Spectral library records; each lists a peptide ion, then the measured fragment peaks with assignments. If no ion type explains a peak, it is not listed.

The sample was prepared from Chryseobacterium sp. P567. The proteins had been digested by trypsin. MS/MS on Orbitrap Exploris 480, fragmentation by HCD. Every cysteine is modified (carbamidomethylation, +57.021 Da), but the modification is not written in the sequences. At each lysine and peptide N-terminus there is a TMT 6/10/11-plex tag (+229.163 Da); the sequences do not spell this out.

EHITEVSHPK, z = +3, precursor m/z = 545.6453
110.071  64.60 <imm(H)>
197.103  4.33 <int SH-CO>
225.098  4.73 <int SH>
230.170  67.42 <whole tag>
237.168  7.50 <y2++>
346.702  7.35 <b4-H2O++>
349.214  4.71 <y4++>
355.705  14.03 <b4++>
376.276  28.86 <y1>
411.222  12.33 <b5-H2O++>
420.226  17.10 <b5++>
469.763  9.38 <b6++>
473.328  100.00 <y2>
496.271  19.11 <b2>
513.276  4.54 <b7++>
539.647  5.50 <parent-H2O+++>
572.803  5.02 <b8-H2O++>
609.360  10.23 <b3>
697.426  7.43 <y4>
710.408  6.54 <b4>
839.443  15.62 <b5>
938.509  12.76 <b6>
1007.539  11.81 <b7-H2O>
1025.552  8.64 <b7>
P(correct): 99%

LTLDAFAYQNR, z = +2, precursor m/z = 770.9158
112.087  6.14 <imm(R-NH3)>
120.081  25.34 <imm(F)>
136.075  35.56 <imm(Y)>
158.092  8.18 <y1-NH3>
175.119  35.31 <y1>
230.170  86.96 <whole tag>
272.135  15.66 <y2-NH3>
289.162  7.91 <y2>
292.129  7.14 <int YQ>
315.259  32.64 <a1>
343.254  43.30 <b1>
400.193  7.39 <y3-NH3>
444.301  25.83 <b2>
557.385  11.54 <b3>
580.283  7.94 <y4>
651.320  10.07 <y5>
672.412  69.42 <b4>
743.449  47.61 <b5>
761.913  14.04 <parent-H2O++>
798.388  10.80 <y6>
862.520  8.83 <a6>
869.424  100.00 <y7>
890.516  38.61 <b6>
961.554  50.83 <b7>
984.451  24.08 <y8>
1097.532  21.21 <y9>
1124.617  14.24 <b8>
1198.583  59.27 <y10>
P(correct): 99%